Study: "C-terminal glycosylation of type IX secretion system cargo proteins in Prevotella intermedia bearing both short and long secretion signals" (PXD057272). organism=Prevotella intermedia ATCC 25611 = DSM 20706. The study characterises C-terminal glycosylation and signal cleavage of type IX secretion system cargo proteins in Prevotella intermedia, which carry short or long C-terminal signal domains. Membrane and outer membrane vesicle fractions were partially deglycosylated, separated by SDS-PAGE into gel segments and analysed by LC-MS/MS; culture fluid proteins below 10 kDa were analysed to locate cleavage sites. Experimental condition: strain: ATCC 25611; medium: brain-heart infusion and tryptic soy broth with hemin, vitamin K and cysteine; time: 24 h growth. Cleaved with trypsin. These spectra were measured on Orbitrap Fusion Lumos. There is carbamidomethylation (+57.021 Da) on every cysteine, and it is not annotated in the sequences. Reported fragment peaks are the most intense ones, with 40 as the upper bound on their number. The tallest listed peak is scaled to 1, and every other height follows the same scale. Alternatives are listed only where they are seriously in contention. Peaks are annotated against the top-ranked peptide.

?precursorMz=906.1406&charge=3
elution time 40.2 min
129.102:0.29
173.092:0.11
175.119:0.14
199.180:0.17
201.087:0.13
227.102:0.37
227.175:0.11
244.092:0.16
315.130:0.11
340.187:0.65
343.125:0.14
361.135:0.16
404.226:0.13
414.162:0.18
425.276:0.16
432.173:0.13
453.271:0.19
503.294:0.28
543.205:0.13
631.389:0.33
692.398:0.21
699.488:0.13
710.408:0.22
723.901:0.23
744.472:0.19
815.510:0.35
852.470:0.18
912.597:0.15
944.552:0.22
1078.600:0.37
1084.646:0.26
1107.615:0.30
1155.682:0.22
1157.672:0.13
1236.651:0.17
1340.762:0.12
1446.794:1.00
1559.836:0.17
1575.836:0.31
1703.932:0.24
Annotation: {"173.092": "internal-TA", "175.119": "y1", "199.180": "internal-LI-CO", "201.087": "internal-AE", "227.102": "internal-EP", "227.175": "internal-LI", "340.187": "internal-PEL", "343.125": "b4-H2O", "361.135": "b4", "404.226": "y3", "414.162": "b5-H2O", "432.173": "b5", "453.271": "internal-PELI", "503.294": "y4", "543.205": "b6-H2O", "631.389": "y5", "710.408": "internal-PELIKE", "723.901": "y12 2+", "744.472": "y6", "815.510": "y7", "852.470": "y14 2+", "944.552": "y8", "1078.600": "y18 2+", "1107.615": "y9", "1236.651": "y10", "1446.794": "y12", "1575.836": "y13", "1703.932": "y14"}
Peptide: GSDTAEPELIKEPLEYEAIKVQTR
Assignment confidence: confident
Other possibilities: none close
Chemical formula: C119H194N30O42 | Calculated mass: 2715.3967 Da | Precursor error: +1.2 ppm | Share of listed intensity explained: 77% | Protein match: succinate dehydrogenase (sdhA, A0A0S3UKA6) | Neutral mass: 2715.400 Da